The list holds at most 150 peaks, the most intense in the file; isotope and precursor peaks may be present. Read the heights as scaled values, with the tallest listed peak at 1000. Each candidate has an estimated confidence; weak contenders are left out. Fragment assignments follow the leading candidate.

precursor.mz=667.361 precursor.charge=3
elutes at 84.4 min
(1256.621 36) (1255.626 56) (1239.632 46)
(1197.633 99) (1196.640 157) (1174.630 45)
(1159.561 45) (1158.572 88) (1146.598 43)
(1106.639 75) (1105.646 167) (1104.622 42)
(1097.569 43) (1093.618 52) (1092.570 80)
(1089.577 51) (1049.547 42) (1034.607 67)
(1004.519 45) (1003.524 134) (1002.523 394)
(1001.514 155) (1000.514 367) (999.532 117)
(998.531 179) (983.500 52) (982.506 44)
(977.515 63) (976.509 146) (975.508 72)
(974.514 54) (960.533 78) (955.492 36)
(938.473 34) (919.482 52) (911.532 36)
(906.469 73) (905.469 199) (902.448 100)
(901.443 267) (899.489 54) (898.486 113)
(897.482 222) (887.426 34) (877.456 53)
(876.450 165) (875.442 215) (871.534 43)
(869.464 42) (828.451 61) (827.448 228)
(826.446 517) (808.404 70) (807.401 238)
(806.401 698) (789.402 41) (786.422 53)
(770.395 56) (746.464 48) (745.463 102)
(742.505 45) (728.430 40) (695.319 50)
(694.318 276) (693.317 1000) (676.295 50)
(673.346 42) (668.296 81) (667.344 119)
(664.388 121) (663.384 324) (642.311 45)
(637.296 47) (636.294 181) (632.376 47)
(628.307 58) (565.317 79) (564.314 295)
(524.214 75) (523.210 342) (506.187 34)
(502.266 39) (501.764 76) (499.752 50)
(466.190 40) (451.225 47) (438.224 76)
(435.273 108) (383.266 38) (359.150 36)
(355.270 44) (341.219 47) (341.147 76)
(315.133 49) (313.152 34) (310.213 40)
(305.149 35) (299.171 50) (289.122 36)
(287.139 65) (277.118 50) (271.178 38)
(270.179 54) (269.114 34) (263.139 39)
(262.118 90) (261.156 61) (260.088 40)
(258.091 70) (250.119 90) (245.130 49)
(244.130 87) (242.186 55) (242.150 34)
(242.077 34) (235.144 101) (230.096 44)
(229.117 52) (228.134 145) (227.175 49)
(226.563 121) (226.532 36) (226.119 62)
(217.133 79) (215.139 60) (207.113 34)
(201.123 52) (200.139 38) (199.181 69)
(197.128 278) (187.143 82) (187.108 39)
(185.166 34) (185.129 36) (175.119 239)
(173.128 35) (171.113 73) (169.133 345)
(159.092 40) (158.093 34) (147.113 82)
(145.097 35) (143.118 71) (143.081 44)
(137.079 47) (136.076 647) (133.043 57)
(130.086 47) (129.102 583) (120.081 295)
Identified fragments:
y1 +R 175.119
y3 +FL 435.273
y4 +E 564.314
y5 +V 663.384
y6 +Y 826.446
y7 +A 897.482
y8 +T 998.531
y9 +C[Carbamidomethyl] 1158.572
y10 +P 1255.626
y10++ 628.307
b2 +IK 242.186
b3 +L 355.270
b6 +INY 745.463
b10 1174.630
y1-NH3 158.093
y2-NH3 271.178
b3-H2O++ 169.133
b6-NH3 728.430
int LIN 341.219
imm(F) 120.081
imm(C(cam)) 133.043
imm(Y) 136.076
imm(Y) M+1 137.079
y4 M+1 565.317
y5 M+1 664.388
b6 M+1 746.464
y6 M+1 827.448
y6 M+2 828.451
y7 M+1 898.486
y7 M+2 899.489
y8 M+1 999.532
y10 M+1 1256.621
Likeliest peptide: IKLINYPC[Carbamidomethyl]TAYVEFLR (confidence 99%)
Calculated mass: 1999.0601 Da
Explained intensity: 29%
Backbone bonds with an ion: 11 of 15
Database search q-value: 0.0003
Protein: Amino acid ABC transporter membrane protein, PAAT family (Ferpe_1207, H9UCQ2)
Protein positions: 47-62
Observed mass: 1999.061 Da
Probable second peptide in the scan: MKLGNELDVPVIGLGC[Carbamidomethyl]MR/3 at m/z 668.01, with y3 466.190, y4 523.210, y5 636.294, y6 693.317, b7 786.422, y7 806.401, b8 901.443, y8 905.469, b9 1000.514, y9 1002.523, b10 1097.569, b11 1196.640

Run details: Sample: Fervidobacterium pennivorans DSM 9078. Conditions of this sample: strain: DSM 9078; genome: CP003260. The digest was prepared with trypsin. Instrument: Orbitrap Exploris 480.